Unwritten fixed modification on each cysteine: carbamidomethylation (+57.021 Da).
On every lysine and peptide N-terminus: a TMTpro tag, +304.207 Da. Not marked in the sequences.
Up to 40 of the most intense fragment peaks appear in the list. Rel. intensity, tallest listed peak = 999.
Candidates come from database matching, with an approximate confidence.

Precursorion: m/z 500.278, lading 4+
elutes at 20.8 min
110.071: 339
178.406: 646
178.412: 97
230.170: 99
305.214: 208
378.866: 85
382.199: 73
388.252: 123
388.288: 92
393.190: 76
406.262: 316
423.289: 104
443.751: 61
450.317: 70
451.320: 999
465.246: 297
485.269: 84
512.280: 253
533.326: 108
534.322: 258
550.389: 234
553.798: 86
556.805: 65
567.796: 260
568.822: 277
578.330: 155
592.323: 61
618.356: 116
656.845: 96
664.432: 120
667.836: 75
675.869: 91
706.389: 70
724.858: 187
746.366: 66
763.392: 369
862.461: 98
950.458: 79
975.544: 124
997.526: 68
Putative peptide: TQNDVLHAENVK with a sodium ion in place of a proton (+21.982 Da); the site is not settled
Estimated confidence: fairly high, 90%
Organism: Homo sapiens
Precursor neutral mass: 1997.083 Da
Annotation:
- H immonium, 110.071
- whole tag, 305.214
- b(1), 406.262
- y(5)^2, 443.751
- y(1), 451.320
- internal-DVLH, 465.246
- y(6)^2, 512.280
- b(2), 534.322
- y(2), 550.389
- b(7)^2, 556.805
- y(7)^2, 568.822
- b(8)^2, 592.323
- y(8)^2, 618.356
- y(3), 664.432
- b(9)^2, 667.836
- y(9)^2, 675.869
- b(10)^2, 724.858
- b(4)-NH3, 746.366
- b(4), 763.392
- b(5), 862.461
- b(6), 975.544

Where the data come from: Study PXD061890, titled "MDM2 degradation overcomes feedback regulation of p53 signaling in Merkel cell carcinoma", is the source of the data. Taxon: Homo sapiens. Peptides were produced with trypsin as the protease. Fragment spectra were generated by HCD and measured on Orbitrap Fusion Lumos.